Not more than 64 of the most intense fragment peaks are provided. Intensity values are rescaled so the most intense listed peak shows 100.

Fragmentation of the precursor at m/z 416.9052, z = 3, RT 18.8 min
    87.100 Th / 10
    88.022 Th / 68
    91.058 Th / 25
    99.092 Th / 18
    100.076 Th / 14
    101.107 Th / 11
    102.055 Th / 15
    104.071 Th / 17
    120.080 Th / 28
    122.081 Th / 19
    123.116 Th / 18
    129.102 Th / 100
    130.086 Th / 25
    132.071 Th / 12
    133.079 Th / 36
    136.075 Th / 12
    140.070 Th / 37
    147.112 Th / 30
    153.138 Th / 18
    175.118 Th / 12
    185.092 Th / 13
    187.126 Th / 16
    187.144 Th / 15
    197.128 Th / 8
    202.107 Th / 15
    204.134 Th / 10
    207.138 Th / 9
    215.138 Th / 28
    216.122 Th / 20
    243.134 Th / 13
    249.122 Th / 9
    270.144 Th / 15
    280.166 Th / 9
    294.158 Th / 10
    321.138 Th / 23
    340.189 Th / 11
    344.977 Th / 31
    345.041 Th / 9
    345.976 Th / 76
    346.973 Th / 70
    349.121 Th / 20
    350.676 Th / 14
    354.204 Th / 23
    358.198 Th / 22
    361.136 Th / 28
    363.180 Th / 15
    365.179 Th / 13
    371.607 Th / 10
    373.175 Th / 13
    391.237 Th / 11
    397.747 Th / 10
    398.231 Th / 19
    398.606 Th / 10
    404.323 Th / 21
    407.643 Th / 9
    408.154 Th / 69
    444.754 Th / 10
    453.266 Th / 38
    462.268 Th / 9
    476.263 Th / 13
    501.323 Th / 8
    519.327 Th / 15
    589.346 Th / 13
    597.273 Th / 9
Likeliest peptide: (pyro)-QTIEFKKMLK
Conf.: 0.90
Also possible: none in contention
Modifications: cyclisation to pyroglutamate on the N-terminus | Molecular formula: C58H97N13O15S | Calculated monoisotopic mass: 1247.6948 Da | Share of listed intensity explained: 22% | Bonds covered: 5 of 9 | Source protein: Protein FAM220A (FAM220A, Q7Z4H9) | Residues: 223-232 | Observed mass: 1247.694 Da | Order taken from the database: Q1-I3, F5-K6, M8-L9
Assignments: Imm-K 101.107, Imm-E 102.055, Imm-F 120.080, y_1-H2O 129.102, y_1-NH3 130.086, y_1 147.112, a_2 185.092, y_3 391.237, y_6 2+ 397.747, y_7-H2O 2+ 453.266, y_7 2+ 462.268, y_4 519.327

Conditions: Sample from Homo sapiens. Experimental condition: material: kidney tumour tissue; clinical group: renal cell carcinoma; extract: HLA class I immunopeptides (W6/32 immunoprecipitation); fraction: 2. Data were acquired on peptides that had not been treated with a protease. Which instrument? Q Exactive HF.